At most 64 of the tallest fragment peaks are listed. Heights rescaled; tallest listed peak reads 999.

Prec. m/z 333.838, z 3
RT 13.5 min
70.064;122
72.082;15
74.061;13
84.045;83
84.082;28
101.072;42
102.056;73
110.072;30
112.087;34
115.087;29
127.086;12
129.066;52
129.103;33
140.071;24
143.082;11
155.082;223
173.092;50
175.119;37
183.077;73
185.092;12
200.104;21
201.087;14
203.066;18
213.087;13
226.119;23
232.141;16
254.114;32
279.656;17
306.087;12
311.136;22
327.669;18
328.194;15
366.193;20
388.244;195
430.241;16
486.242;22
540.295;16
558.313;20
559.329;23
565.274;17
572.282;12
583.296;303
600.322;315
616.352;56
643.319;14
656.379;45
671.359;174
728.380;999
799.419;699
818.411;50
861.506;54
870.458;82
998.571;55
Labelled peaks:
mz,ion
175.119,y(1)
232.141,y(2)
388.244,y(3)
600.322,y(5)
671.359,y(6)
728.380,y(7)
799.419,y(8)
870.458,y(9)
201.087,b(2)
486.242,y(4)-NH3
583.296,y(5)-NH3
327.669,y(6)-NH3++
183.077,b(2)-H2O
254.114,b(3)-H2O
311.136,b(4)-H2O
102.056,a(1)
173.092,a(2)
101.072,internal-AG-CO
115.087,internal-AA-CO
129.066,internal-AG
143.082,internal-AA
185.092,internal-PD-CO
200.104,internal-AAG
213.087,internal-PD
226.119,internal-GAP
70.064,P immonium
84.045,E-H2O immonium
112.087,R-NH3 immonium
Candidate sequences:
  EAAGAPDRGR (99%)
Mods: none
Chemical formula: C39H66N16O15
Theoretical neutral mass: 998.4894 Da
Explained intensity: 81%
Bonds covered: 8 of 9
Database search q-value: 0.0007
Taxon: Homo sapiens
Observed mass: 998.492 Da

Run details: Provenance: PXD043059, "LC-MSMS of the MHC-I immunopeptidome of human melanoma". Sample organism: Homo sapiens. These peptides were analyzed without prior protease digestion. The instrument used was orbitrap.